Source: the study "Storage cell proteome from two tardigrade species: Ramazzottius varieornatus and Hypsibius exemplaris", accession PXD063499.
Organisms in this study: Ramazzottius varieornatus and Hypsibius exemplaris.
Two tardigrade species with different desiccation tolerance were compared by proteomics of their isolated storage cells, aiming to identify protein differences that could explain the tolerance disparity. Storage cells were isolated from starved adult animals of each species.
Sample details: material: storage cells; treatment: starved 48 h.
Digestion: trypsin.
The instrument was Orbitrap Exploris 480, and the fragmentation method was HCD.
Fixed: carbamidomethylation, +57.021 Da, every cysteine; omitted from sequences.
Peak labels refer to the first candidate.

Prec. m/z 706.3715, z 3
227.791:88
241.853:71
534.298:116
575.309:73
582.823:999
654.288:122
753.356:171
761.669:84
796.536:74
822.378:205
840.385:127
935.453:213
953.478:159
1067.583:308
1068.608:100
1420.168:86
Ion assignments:
* 582.823 = y11^2
* 1067.583 = y10
* 935.453 = b10-H2O
* 822.378 = b9-H2O
* 753.356 = b8
* 953.478 = b10
* 840.385 = b9
* 654.288 = b7
* 534.298 = y10^2
* 575.309 = y5
Proposed peptide: DGSGSHLVSIPPGPQLTDALR
Estimated probability: 90%
Next best: n/a
Mods: none
Precursor mass error: +0.7 ppm
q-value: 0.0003
Source protein: 26S proteasome non-ATPase regulatory subunit 4 (RvY_04239-1, A0A1D1UR02)